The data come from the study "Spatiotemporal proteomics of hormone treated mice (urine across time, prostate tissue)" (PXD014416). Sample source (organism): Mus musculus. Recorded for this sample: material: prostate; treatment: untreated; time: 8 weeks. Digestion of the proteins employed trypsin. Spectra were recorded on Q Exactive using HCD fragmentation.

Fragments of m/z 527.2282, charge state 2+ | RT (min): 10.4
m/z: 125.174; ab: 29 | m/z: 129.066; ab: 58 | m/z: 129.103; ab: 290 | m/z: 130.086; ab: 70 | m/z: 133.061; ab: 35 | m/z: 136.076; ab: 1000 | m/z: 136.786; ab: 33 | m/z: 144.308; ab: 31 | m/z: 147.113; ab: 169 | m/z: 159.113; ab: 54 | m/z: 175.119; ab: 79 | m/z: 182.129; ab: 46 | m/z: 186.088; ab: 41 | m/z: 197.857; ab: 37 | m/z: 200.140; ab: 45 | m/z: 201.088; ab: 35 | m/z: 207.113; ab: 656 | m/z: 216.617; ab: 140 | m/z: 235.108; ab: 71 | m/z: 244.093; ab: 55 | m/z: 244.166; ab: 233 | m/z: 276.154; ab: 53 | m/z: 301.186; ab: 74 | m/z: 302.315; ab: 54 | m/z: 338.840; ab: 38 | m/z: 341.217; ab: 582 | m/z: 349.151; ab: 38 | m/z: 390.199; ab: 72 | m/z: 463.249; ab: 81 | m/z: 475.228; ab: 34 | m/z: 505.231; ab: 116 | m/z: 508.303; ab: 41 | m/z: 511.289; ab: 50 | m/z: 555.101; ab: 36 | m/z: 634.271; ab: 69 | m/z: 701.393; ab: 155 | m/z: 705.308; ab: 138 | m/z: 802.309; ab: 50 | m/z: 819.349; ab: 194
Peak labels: {"y1-H2O": 129.103, "y1-NH3": 130.086, "imm Y": 136.076, "y1": 147.113, "NA internal": 186.088, "AE internal": 201.088, "a2": 207.113, "b2": 235.108, "NE internal": 244.093, "y2": 276.154, "b3": 349.151, "y3": 390.199, "y4": 505.231, "y5": 634.271, "y6": 705.308, "y7": 819.349}
Rank 1: AYNAEDNEK
How sure: 0.99
PTMs: none | Formula: C43H64N12O19 | Monoisotopic mass: 1052.4411 Da | Mass error: +0.7 ppm | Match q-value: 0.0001 | Protein: CXXC motif containing zinc binding protein (Czib, Q8BHG2) | Protein positions: 85-93 | Organism: Mus musculus